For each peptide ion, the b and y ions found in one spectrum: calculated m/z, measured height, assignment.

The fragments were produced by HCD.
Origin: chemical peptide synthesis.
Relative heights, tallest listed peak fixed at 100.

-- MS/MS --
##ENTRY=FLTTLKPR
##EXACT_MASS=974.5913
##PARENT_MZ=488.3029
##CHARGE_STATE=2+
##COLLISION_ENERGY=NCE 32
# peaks
175.119|3 "y1"
257.179|2 "y4 2+"
261.160|21 "b2"
272.172|11 "y2"
307.703|6 "y5 2+"
358.227|25 "y6 2+"
362.207|4 "b3"
400.267|14 "y3"
414.769|12 "y7 2+"
513.351|19 "y4"
614.398|31 "y5"
715.446|100 "y6"
828.530|8 "y7"

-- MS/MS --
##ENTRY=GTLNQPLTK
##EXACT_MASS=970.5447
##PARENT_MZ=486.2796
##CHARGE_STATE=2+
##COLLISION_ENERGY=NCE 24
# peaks
147.113|18 "y1"
159.076|21 "b2"
248.160|18 "y2"
272.160|3 "b3"
350.703|4 "y6 2+"
361.245|3 "y3"
386.203|7 "b4"
407.245|60 "y7 2+"
457.769|10 "y8 2+"
458.297|58 "y4"
514.262|13 "b5"
586.356|24 "y5"
700.399|100 "y6"
724.399|4 "b7"
813.483|55 "y7"
825.446|5 "b8"

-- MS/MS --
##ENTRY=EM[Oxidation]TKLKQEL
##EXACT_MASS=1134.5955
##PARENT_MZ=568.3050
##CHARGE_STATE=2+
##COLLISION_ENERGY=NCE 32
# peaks
132.102|64 "y1"
261.145|11 "y2"
277.085|55 "b2"
378.133|16 "b3"
389.203|38 "y3"
430.266|18 "y7 2+"
438.236|27 "b7 2+"
502.758|91 "b8 2+"
503.784|33 "y8 2+"
517.298|76 "y4"
619.312|33 "b5"
630.382|71 "y5"
747.407|18 "b6"
758.477|42 "y6"
859.525|100 "y7"
875.466|24 "b7"

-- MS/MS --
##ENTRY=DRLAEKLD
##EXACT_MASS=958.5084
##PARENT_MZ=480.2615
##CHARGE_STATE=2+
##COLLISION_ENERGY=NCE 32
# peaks
134.045|4 "y1"
247.129|37 "y2"
272.135|6 "b2"
357.201|8 "b6 2+"
375.224|8 "y3"
385.219|4 "b3"
413.743|100 "b7 2+"
422.748|32 "y7 2+"
456.257|18 "b4"
504.266|2 "y4"
575.304|2 "y5"
585.299|61 "b5"
688.388|2 "y6"
713.394|82 "b6"

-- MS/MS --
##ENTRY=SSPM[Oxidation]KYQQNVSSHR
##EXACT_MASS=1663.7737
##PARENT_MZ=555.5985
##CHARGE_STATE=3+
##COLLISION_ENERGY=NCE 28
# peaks
175.071|23 "b2"
175.119|5 "y1"
399.210|5 "y3"
486.242|45 "y4"
540.743|2 "b9 2+"
559.771|2 "y9 2+"
585.310|11 "y5"
590.277|2 "b10 2+"
623.818|9 "y10 2+"
697.336|9 "y11 2+"
699.353|11 "y6"
745.862|100 "y12 2+"
827.412|5 "y7"

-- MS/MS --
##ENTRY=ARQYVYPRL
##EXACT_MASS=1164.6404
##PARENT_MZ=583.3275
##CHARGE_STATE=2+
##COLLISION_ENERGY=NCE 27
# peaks
228.146|33 "b2"
385.256|25 "y3"
517.780|83 "b8 2+"
548.319|42 "y4"
618.336|25 "b5"
647.388|25 "y5"
781.399|100 "b6"
810.451|33 "y6"
938.509|75 "y7"

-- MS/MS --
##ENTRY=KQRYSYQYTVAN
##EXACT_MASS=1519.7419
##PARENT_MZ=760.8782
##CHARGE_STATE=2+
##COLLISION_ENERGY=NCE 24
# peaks
133.061|8 "y1"
204.098|6 "y2"
303.166|4 "y3"
404.214|4 "y4"
477.743|4 "b7 2+"
559.275|16 "b8 2+"
567.277|4 "y5"
609.799|60 "b9 2+"
659.333|100 "b10 2+"
694.852|90 "b11 2+"
826.421|6 "b6"
954.479|12 "b7"
1117.542|10 "b8"
1218.590|6 "b9"

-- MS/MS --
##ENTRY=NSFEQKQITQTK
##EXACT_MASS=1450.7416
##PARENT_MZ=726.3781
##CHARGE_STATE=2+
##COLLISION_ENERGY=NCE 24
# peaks
147.113|25 "y1"
202.082|9 "b2"
248.160|59 "y2"
349.151|25 "b3"
376.219|13 "y3"
477.267|64 "y4"
478.193|27 "b4"
552.306|11 "y9 2+"
590.351|29 "y5"
606.252|14 "b5"
625.841|100 "y10 2+"
653.325|10 "b11 2+"
669.357|41 "y11 2+"
734.347|9 "b6"
846.504|42 "y7"
862.405|30 "b7"
974.563|57 "y8"
975.489|56 "b8"
1076.537|39 "b9"
1103.605|47 "y9"
1204.596|34 "b10"
1250.674|8 "y10"
1305.643|13 "b11"

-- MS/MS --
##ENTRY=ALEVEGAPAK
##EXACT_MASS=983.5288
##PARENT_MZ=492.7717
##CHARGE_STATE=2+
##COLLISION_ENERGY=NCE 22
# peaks
147.113|2 "y1"
185.128|63 "b2"
218.150|1 "y2"
286.656|2 "y6 2+"
314.171|35 "b3"
315.203|23 "y3"
386.240|4 "y4"
400.711|12 "y8 2+"
413.239|11 "b4"
443.261|32 "y5"
457.253|11 "y9 2+"
542.282|6 "b5"
572.304|47 "y6"
599.304|1 "b6"
670.341|5 "b7"
671.372|59 "y7"
800.415|100 "y8"
913.499|1 "y9"

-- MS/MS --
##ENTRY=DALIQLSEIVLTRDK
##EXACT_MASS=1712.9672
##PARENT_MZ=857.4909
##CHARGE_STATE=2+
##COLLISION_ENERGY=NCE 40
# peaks
147.113|2 "y1"
187.071|54 "b2"
262.140|3 "y2"
300.155|100 "b3"
413.239|16 "b4"
418.241|6 "y3"
519.289|11 "y4"
541.298|4 "b5"
632.373|14 "y5"
654.382|2 "b6"
731.441|18 "y6"
844.525|17 "y7"
973.568|11 "y8"
1060.600|41 "y9"
1173.684|32 "y10"
1301.742|16 "y11"

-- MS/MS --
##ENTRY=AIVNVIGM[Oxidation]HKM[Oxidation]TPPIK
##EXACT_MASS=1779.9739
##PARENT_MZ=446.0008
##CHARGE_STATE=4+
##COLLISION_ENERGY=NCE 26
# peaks
147.113|8 "y1"
185.128|33 "b2"
284.197|5 "b3"
357.250|3 "y3"
398.240|11 "b4"
428.898|4 "y11 3+"
454.302|10 "y4"
461.921|5 "y12 3+"
484.273|6 "y8 2+"
497.308|12 "b5"
499.935|13 "y13 3+"
532.958|28 "y14 3+"
557.791|4 "y9 2+"
570.653|2 "y15 3+"
586.302|100 "y10 2+"
642.844|90 "y11 2+"
692.378|65 "y12 2+"
702.385|4 "y6"
749.399|50 "y13 2+"
798.934|3 "y14 2+"
830.480|2 "y7"
967.539|3 "y8"

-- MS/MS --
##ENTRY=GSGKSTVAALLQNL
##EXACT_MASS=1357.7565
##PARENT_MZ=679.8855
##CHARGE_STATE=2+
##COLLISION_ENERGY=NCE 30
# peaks
132.102|30 "y1"
246.145|48 "y2"
330.177|6 "b4"
344.685|4 "b8 2+"
374.203|26 "y3"
380.203|24 "b9 2+"
436.745|39 "b10 2+"
487.287|10 "y4"
493.287|7 "b11 2+"
518.257|8 "b6"
557.317|7 "b12 2+"
614.338|12 "b13 2+"
617.325|22 "b7"
688.362|24 "b8"
759.400|69 "b9"
872.484|100 "b10"
985.568|41 "b11"
1113.626|20 "b12"

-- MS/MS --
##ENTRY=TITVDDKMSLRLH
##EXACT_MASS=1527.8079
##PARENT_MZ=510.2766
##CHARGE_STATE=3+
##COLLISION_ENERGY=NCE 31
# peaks
156.077|29 "y1"
215.139|16 "b2"
269.161|2 "y2"
316.187|2 "b3"
425.262|3 "y3"
442.760|5 "y7 2+"
500.274|10 "y8 2+"
538.346|3 "y4"
557.787|19 "y9 2+"
607.322|10 "y10 2+"
625.378|12 "y5"
657.845|100 "y11 2+"
687.376|11 "b12 2+"
714.387|3 "y12 2+"
756.419|12 "y6"
884.513|3 "y7"
999.540|2 "y8"
1114.567|5 "y9"